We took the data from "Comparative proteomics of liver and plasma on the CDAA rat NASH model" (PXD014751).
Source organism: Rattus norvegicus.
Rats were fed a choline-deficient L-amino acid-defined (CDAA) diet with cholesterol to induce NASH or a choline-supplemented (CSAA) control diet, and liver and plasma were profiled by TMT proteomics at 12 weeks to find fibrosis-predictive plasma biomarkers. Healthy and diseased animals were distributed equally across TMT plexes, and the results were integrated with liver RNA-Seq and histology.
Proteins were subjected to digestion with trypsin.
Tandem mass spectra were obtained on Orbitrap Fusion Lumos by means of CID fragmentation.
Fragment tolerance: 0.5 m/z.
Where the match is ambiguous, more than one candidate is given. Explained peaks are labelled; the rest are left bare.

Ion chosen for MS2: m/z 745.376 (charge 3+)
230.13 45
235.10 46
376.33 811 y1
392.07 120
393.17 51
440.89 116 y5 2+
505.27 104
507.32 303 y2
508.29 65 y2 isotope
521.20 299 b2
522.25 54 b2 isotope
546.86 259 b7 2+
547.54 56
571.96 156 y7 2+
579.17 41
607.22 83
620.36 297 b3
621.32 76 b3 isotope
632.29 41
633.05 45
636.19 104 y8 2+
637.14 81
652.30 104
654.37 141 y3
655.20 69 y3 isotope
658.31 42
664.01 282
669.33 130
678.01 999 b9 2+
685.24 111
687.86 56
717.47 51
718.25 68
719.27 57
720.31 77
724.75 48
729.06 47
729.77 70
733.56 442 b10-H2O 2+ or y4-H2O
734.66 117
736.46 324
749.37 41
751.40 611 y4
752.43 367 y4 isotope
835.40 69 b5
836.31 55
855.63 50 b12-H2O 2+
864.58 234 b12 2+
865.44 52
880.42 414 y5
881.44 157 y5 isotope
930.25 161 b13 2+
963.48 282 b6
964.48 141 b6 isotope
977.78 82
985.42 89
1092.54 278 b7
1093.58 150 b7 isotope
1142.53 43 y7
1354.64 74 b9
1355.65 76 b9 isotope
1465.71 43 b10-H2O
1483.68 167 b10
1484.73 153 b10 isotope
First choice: [TMT6plex]-YQVQSQEN[Deamidated]FEPFMK[TMT6plex], moderate / [TMT6plex]-YQVQ[Deamidated]SQENFEPFMK[TMT6plex], very weak
Source protein: Fatty acid-binding protein, liver (Fabp1, P02692) | Residues: 7-20 | Species: Rattus norvegicus | Precursor neutral mass: 2233.106 Da